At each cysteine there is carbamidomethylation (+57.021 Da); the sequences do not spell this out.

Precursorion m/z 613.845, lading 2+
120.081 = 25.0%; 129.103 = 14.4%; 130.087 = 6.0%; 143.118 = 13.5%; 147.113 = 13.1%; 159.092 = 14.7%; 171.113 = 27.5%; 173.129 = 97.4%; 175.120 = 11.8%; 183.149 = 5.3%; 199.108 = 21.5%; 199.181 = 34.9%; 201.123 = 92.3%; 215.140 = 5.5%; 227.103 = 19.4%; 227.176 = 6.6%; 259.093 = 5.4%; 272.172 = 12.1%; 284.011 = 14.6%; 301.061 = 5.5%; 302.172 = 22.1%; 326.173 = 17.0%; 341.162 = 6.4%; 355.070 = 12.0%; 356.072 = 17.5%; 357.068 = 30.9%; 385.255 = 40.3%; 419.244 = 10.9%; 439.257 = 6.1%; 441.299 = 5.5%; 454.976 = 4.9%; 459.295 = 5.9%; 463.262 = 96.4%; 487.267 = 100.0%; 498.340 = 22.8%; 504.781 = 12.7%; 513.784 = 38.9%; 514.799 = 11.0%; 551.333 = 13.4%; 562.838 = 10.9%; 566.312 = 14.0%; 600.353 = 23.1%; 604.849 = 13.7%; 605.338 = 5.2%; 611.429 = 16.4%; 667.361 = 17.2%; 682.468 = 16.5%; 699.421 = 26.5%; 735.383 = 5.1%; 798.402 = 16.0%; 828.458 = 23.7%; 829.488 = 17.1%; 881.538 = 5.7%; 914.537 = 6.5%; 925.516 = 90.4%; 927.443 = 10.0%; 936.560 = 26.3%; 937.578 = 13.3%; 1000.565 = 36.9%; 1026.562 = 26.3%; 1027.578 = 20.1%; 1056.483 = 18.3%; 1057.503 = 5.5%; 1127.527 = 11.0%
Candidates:
  SITPEVLPGWK - 0.99
Modified residues: none
Formula: C58H91N13O16
Observed mass: 1225.675 Da
Order taken from the database: S1-I2, P8-W10
Labelled peaks: [(147.113, "y1"), (487.267, "y4"), (600.353, "y5"), (699.421, "y6"), (828.458, "y7"), (925.516, "y8"), (463.262, "y8(2+)"), (1026.562, "y9"), (513.784, "y9(2+)"), (201.123, "b2"), (302.172, "b3"), (129.103, "y1-H2O"), (130.087, "y1-NH3"), (504.781, "y9-H2O(2+)"), (173.129, "a2"), (171.113, "TP-CO internal"), (199.108, "TP internal"), (215.140, "IT internal"), (227.103, "PE internal"), (326.173, "PEV internal"), (341.162, "PGW internal"), (439.257, "PEVL internal"), (159.092, "imm W")]

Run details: Sample source (organism): Homo sapiens. Precursors were fragmented using HCD.